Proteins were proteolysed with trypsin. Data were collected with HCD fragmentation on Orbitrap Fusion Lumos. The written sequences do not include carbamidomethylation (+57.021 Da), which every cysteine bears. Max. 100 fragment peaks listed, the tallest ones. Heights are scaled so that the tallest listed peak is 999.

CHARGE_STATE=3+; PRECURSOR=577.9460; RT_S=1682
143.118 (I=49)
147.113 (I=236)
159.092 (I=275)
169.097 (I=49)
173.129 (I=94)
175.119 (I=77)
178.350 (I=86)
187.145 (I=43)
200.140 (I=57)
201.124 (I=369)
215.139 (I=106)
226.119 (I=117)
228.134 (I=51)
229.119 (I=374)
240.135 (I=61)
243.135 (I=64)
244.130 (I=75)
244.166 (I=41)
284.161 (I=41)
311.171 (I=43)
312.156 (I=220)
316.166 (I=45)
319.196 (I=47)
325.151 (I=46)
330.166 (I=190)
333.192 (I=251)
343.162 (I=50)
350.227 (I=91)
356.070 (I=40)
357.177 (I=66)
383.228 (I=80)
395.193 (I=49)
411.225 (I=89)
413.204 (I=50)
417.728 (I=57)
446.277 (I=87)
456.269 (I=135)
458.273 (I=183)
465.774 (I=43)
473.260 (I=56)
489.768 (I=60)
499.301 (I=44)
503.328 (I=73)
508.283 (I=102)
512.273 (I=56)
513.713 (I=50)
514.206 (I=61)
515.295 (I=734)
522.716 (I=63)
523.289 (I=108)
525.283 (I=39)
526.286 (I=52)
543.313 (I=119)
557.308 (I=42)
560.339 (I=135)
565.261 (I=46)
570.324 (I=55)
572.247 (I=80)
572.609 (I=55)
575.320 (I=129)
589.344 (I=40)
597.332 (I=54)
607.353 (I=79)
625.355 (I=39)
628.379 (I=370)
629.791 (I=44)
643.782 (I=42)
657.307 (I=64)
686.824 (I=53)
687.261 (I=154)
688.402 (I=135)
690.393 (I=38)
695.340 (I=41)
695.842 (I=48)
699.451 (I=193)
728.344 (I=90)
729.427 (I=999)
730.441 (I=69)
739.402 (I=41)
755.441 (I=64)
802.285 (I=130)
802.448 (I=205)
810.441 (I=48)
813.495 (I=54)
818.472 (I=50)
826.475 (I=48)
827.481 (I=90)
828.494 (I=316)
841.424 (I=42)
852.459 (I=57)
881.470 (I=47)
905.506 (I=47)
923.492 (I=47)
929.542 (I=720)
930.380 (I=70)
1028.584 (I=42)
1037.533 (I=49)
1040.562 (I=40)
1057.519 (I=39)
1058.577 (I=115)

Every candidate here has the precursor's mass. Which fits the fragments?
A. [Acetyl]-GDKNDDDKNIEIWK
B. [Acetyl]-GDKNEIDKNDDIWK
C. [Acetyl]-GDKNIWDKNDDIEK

Option A, [Acetyl]-GDKNDDDKNIEIWK.

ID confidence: 99%
Fragment assignments: 147.113 = y1 | 159.092 = W immonium | 316.166 = y2-NH3 | 325.151 = b3-H2O | 333.192 = y2 | 343.162 = b3 | 357.177 = NIE internal | 446.277 = y3 | 465.774 = y7^2 | 513.713 = b9-H2O^2 | 514.206 = b9-NH3^2 | 522.716 = b9^2 | 523.289 = y8^2 | 557.308 = y4-H2O | 575.320 = y4 | 643.782 = b11^2 | 686.824 = y11-NH3^2 | 687.261 = b6 | 688.402 = y5 | 695.340 = y11^2 | 695.842 = y11^2+i | 802.285 = b7 | 802.448 = y6 | 930.380 = b8